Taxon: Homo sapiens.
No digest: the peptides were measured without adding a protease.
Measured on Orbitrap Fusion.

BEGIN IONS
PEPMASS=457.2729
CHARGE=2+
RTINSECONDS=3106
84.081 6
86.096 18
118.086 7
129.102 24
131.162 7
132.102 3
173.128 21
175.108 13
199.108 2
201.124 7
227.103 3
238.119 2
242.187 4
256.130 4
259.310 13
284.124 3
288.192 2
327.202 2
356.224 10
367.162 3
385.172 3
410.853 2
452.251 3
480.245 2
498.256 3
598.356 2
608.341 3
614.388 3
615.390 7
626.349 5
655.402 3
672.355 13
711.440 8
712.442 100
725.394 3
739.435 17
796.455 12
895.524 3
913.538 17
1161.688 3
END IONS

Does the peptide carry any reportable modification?
None.

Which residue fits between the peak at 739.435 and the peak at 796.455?
The step is 57.020; glycine (G) has residue mass 57.021 and matches it.

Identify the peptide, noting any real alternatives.
KIEPGTLGV
Confidence: 98%

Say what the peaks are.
[(118.086, "y1"), (175.108, "y2"), (288.192, "y3"), (672.355, "y7"), (242.187, "b2"), (626.349, "b6"), (739.435, "b7"), (796.455, "b8"), (608.341, "b6-H2O"), (598.356, "a6"), (711.440, "a7"), (913.538, "precursor"), (238.119, "internal-PGT-H2O"), (256.130, "internal-PGT"), (284.124, "internal-EPG"), (385.172, "internal-EPGT"), (84.081, "immonium K-NH3"), (86.096, "immonium L/I")]